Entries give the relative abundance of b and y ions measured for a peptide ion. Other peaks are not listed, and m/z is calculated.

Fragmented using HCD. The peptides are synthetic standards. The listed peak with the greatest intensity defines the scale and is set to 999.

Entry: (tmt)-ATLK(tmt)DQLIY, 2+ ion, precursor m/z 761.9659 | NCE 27
301.21 50 b1
402.26 20 b2
436.80 40 b4++
494.32 420 b5++
515.34 20 b3
536.31 10 y4
558.34 150 b6++
614.89 549 b7++
671.43 999 b8++
987.62 20 b5
1008.59 20 y6
1121.68 10 y7
1222.72 30 y8

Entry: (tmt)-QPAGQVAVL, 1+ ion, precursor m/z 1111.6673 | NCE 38
358.23 999 b1
455.28 100 b2
526.32 140 b3
583.34 190 b4
711.40 470 b5
754.45 30 y8
810.47 210 b6
881.50 180 b7
980.57 40 b8

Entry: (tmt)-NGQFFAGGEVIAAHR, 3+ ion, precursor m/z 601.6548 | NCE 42
175.12 340 y1
227.63 10 y4++
312.18 50 y2
344.21 80 b1
383.21 120 y3
401.23 140 b2
454.25 330 y4
455.25 70 y9++
529.29 999 b3
567.34 330 y5
666.40 160 y6
676.36 689 b4
795.45 120 y7
823.43 180 b5
852.47 60 y8
894.47 60 b6
909.49 200 y9
951.49 30 b7
980.53 140 y10
1008.51 40 b8
1137.55 40 b9

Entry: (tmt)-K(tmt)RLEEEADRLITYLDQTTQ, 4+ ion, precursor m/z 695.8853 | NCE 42
147.08 619 y1
248.12 290 y2
372.27 30 b2++
493.33 80 b4++
529.31 110 b9+++
557.85 70 b5++
567.00 30 b10+++
604.70 40 b11+++
622.37 80 b6++
638.38 120 b12+++
692.73 260 b13+++
715.41 240 b8++
730.43 80 b14+++
768.77 999 b15+++
811.46 120 b16+++
1038.60 50 b13++
1152.65 50 b15++

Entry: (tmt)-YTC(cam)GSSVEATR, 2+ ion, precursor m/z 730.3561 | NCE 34
175.12 888 y1
347.20 999 y3
393.23 888 b1
494.28 333 b2
654.31 111 b3
798.37 111 b5
806.40 111 y8
885.40 222 b6
966.43 222 y9
984.47 111 b7
1067.48 333 y10
1113.51 333 b8

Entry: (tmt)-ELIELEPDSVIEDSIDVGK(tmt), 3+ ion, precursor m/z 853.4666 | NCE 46
359.21 320 b1
376.28 230 y1
433.30 579 y2
472.30 509 b2
532.37 280 y3
585.38 420 b3
647.39 290 y4
714.42 999 b4
760.48 50 y5
827.51 460 b5
847.51 60 y6
956.55 679 b6
962.54 30 y7
1091.58 20 y8
1168.63 50 b8
1204.66 20 y9
1255.66 20 b9

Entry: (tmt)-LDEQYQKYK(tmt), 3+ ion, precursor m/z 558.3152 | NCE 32
270.17 20 y2++
334.22 90 y3++
343.25 40 b1
376.28 559 y1
458.28 150 b2
479.78 40 y5++
539.34 999 y2
543.81 20 y6++
587.32 210 b3
608.33 50 y7++
649.33 60 b8++
667.43 440 y3
715.38 609 b4
795.49 100 y4
878.45 270 b5
958.56 40 y5
1006.50 170 b6